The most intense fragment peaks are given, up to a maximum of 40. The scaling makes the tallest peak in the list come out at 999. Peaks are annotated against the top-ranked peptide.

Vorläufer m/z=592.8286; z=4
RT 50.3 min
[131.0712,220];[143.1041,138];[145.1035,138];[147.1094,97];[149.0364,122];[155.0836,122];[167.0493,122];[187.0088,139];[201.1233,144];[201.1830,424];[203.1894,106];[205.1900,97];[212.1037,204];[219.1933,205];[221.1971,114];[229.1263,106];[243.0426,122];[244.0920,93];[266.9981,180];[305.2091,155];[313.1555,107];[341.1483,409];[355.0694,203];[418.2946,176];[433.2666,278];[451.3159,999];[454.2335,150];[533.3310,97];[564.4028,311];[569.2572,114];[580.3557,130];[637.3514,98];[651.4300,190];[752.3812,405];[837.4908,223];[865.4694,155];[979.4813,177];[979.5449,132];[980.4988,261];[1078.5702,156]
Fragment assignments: 451.3159 y1; 564.4028 y2; 651.4300 y3; 837.4908 y5; 433.2666 b1; 637.3514 b3; 752.3812 b4; 865.4694 b5; 1078.5702 b7; 244.0920 internal GGE; 305.2091 cleaved tag
Best hit: [+304.2054]-QGFDLNVPGGEIDASLK[+304.2054]
Confidence in the match: 99%
Other candidates: none found
Calculated monoisotopic mass: 2367.2895 Da
Precursor mass error: -1.8 ppm
Intensity explained: 39%
Protein: Neuroblast differentiation-associated protein AHNAK (AHNAK, Q09666)
Position in protein: 5040-5056
Taxon: Homo sapiens
Stretches of unproven order: G2-F3, N6-V7, P8-I12, D13-A14

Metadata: Biological source: Homo sapiens. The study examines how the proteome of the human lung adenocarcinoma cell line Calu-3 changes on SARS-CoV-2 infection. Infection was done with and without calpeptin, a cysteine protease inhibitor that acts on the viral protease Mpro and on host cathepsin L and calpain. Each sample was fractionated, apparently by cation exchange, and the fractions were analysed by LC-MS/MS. Experimental condition: strain: Calu-3; material: cells. Digestion of the proteins employed trypsin. MS/MS acquired on TripleTOF 5600.